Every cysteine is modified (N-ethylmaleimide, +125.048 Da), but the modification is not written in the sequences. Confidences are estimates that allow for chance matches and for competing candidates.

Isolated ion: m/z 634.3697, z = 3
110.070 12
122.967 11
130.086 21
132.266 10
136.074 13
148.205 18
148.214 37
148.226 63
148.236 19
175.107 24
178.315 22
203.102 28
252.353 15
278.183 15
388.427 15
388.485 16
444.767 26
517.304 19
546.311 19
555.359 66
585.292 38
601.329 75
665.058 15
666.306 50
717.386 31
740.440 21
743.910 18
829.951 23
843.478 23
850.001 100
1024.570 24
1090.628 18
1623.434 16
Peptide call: TTPTLLHLAAAAGQPALVR
Match probability: 90%
Modifications: none | Mass error: -1.1 ppm | Bonds covered: 4 of 18 | Measured neutral mass: 1900.087 Da | Residues the ladder does not order: P3-A11, G13-Q14, P15-R19
Identified fragments:
110.070 12 immonium H
122.967 11 n/a
130.086 21 n/a
132.266 10 n/a
136.074 13 n/a
148.205 18 n/a
148.214 37 n/a
148.226 63 n/a
148.236 19 n/a
175.107 24 a2
178.315 22 n/a
203.102 28 b2
252.353 15 n/a
278.183 15 y5^2
388.427 15 n/a
388.485 16 n/a
444.767 26 n/a
517.304 19 n/a
546.311 19 n/a
555.359 66 y5
585.292 38 n/a
601.329 75 n/a
665.058 15 n/a
666.306 50 n/a
717.386 31 n/a
740.440 21 y7
743.910 18 n/a
829.951 23 n/a
843.478 23 n/a
850.001 100 y17^2
1024.570 24 n/a
1090.628 18 b11
1623.434 16 n/a

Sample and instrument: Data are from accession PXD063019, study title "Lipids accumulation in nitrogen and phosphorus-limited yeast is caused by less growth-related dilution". Species listed for the study: Yarrowia lipolytica and Rhodotorula toruloides. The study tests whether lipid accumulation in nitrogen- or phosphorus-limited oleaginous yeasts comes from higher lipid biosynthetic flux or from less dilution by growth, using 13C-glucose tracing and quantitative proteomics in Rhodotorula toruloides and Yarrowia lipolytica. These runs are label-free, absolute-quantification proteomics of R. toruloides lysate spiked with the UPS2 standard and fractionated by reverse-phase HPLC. Sample details: strain: IFO0880; material: cells; method: label-free data-dependent acquisition, Orbitrap Fusion Lumos. The digesting enzyme was trypsin. Fragmentation used: HCD.